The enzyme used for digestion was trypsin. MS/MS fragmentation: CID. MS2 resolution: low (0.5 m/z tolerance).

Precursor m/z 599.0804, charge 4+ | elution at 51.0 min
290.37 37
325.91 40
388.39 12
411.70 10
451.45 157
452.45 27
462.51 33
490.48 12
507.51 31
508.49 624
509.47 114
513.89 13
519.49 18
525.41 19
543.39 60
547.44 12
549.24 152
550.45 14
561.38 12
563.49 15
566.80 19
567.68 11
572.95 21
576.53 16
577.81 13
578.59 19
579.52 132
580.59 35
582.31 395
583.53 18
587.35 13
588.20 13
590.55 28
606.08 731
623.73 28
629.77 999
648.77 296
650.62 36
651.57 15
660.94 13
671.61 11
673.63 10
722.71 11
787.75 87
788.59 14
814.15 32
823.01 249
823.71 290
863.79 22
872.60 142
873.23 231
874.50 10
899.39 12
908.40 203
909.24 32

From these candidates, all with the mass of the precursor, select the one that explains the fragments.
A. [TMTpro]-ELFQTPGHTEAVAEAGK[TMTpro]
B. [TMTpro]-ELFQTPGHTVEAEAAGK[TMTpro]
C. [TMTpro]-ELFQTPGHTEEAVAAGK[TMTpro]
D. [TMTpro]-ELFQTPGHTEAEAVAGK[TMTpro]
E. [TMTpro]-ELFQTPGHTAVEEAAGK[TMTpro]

Answer: C ([TMTpro]-ELFQTPGHTEEAVAAGK[TMTpro]).

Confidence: near certain
Annotation:
- y2, 508.49
- b12 2+, 823.01
- b14 2+, 908.40
- y1, 451.45
- b13 2+, 872.60
- y3, 579.52
- y2 13C, 509.47
- b11 2+, 787.75
- y4 2+, 325.91
- y3 2+, 290.37
- y4, 650.62
- y3 13C, 580.59
- b12-H2O 2+, 814.15
- y9 2+, 590.55
- y1 13C, 452.45
- b13-H2O 2+, 863.79
- y4 13C, 651.57